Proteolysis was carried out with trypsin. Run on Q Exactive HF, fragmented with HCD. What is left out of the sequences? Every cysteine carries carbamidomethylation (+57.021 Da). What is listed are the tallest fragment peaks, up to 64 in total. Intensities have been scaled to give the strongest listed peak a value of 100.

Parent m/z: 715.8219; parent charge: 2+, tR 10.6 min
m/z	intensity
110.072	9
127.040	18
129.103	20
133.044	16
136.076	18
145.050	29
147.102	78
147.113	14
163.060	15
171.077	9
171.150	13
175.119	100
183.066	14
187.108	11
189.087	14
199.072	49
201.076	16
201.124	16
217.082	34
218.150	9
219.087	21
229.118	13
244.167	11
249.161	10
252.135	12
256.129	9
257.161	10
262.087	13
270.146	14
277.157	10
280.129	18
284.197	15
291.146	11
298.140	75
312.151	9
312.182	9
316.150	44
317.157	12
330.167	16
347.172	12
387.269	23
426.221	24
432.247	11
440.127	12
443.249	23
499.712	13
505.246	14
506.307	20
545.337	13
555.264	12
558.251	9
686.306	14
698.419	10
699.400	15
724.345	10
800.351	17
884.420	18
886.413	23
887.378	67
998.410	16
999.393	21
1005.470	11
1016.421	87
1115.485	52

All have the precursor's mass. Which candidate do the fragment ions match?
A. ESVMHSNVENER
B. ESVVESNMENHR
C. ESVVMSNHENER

ESVVESNMENHR, option B. Looking at matched b and y ions, we get 5 for A, 12 for B and 6 for C.

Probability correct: 99%
Fragment matches: imm. H 110.072; y1 175.119; int. SV 187.108; a2 189.087; b2-H2O 199.072; int. VE-CO 201.124; b2 217.082; int. VE 229.118; b3-H2O 298.140; y2 312.182; b3 316.150; y3 426.221; y8-H2O++ 499.712; y4 555.264; y9++ 558.251; y5 686.306; y6 800.351; y7 887.378; y8-H2O 998.410; y8-NH3 999.393; y8 1016.421; y9 1115.485